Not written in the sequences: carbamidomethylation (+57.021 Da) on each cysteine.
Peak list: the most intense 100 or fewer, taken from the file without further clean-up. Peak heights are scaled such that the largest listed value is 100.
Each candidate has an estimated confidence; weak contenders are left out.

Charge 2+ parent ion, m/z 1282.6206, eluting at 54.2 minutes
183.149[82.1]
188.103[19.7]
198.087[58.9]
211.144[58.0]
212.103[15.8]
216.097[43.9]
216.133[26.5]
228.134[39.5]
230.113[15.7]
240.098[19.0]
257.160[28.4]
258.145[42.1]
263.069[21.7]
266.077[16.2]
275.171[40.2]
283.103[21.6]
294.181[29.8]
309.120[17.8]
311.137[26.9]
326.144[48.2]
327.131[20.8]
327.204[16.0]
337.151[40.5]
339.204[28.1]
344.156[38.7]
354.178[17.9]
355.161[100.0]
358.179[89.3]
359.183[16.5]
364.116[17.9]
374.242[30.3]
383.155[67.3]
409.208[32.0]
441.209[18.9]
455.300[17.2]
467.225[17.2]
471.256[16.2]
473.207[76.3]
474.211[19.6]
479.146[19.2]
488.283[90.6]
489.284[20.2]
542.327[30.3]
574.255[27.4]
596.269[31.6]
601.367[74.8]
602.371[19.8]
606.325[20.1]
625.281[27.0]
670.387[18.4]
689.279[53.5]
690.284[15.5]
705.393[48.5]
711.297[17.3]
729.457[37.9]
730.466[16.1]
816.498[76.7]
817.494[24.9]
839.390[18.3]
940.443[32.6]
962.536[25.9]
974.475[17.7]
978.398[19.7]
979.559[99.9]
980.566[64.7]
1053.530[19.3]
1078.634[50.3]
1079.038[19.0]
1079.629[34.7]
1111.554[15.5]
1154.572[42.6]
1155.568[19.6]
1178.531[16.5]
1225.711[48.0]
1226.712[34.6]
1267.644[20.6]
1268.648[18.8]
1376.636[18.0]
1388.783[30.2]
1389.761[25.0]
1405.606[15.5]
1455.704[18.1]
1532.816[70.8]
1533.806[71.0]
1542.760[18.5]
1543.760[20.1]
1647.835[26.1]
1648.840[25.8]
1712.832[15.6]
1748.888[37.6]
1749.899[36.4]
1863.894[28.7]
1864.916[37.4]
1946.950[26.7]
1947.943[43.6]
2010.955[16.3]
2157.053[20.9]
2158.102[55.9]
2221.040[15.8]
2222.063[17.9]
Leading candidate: NTQPIM(ox)DTDGSYFVYSKLNVQK
Estimated probability: 99%
Elemental formula: C113H174N28O38S | Theoretical neutral mass: 2563.2265 Da | Error: +0.1 ppm | Matched intensity: 57% | Backbone bonds with an ion: 18 of 21 | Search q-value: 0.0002 | Order not fixed by the main ion series: N1-T2, G10-S11, Q21-K22
Ion assignments:
  188.103 a2
  198.087 b2-H2O
  216.097 b2
  257.160 y2-H2O
  258.145 y2-NH3
  275.171 y2
  326.144 b3-H2O
  327.131 b3-NH3
  327.204 internal LNV
  339.204 internal QPI
  344.156 b3
  358.179 internal PIM(ox)
  359.183 internal PIM(ox) isotope
  364.116 internal M(ox)DT
  374.242 y3
  441.209 b4
  455.300 internal KLNV
  471.256 y4-NH3
  473.207 internal PIM(ox)D
  474.211 internal PIM(ox)D isotope
  479.146 internal M(ox)DTD
  488.283 y4
  489.284 y4 isotope
  574.255 internal PIM(ox)DT
  601.367 y5
  602.371 y5 isotope
  689.279 internal PIM(ox)DTD
  690.284 internal PIM(ox)DTD isotope
  729.457 y6
  730.466 y6 isotope
  816.498 y7
  817.494 y7 isotope
  962.536 y8-NH3
  979.559 y8
  980.566 y8 isotope
  1053.530 y18-H2O²⁺
  1078.634 y9
  1079.629 y9 isotope
  1225.711 y10
  1226.712 y10 isotope
  1388.783 y11
  1532.816 y13
  1647.835 y14
  1648.840 y14 isotope
  1748.888 y15
  1749.899 y15 isotope
  1863.894 y16
  1946.950 y17-CH4SO
  1947.943 y17-CH4SO isotope
  2010.955 y17

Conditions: The enzyme used for digestion was trypsin. For these measurements the instrument was Q Exactive and fragmentation was done by HCD.